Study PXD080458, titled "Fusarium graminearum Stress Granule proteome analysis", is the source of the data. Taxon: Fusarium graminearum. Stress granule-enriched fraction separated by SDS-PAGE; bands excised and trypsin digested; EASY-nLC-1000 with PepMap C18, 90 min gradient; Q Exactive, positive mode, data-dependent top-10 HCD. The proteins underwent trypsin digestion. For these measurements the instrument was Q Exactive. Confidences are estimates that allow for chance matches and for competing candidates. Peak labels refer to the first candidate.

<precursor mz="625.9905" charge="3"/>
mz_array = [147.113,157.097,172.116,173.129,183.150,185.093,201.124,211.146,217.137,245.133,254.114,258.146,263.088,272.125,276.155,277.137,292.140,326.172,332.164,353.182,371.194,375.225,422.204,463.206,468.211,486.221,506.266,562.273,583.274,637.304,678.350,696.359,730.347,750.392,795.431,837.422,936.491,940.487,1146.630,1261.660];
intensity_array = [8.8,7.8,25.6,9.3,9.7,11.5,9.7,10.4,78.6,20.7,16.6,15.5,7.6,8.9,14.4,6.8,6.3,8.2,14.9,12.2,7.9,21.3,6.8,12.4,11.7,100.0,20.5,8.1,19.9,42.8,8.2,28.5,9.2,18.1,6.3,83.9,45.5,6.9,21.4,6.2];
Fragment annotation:
y1 +K: 147.113
y2 +E: 276.155
y3 +V: 375.225
y4 +M: 506.266
y5 +M: 637.304
y6 +L: 750.392
y7 +S: 837.422
y8 +V: 936.491
y10 +PL: 1146.630
y11 +D: 1261.660
b2 +ML: 245.133
b7: 730.347
b9 +PL: 940.487
y2-H2O: 258.146
a2: 217.137
internal PS-CO: 157.097
internal SL-CO: 173.129
internal LP-CO: 183.150
internal PS: 185.093
internal SL: 201.124
internal LP: 211.146
internal PSS-H2O: 254.114
internal MM: 263.088
internal PSS: 272.125
internal DPL: 326.172
internal SLM: 332.164
internal PSSV: 371.194
internal SLMM: 463.206
internal PSSVD: 486.221
internal PSSVDP: 583.274
Proposed peptide: MLPSSVDPLVSLMMVEK [secure]
Modifications: none
Precursor error: -3.1 ppm
Intensity explained: 85%
Bond coverage: 11 of 16
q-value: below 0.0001
From protein: 26S proteasome regulatory subunit 8 homolog (FUG_LOCUS55199, A0A2H3GD54)
Protein positions: 109-125
Taxon: Gibberella zeae
Order taken from the database: M1-L2, P3-V6, P8-L9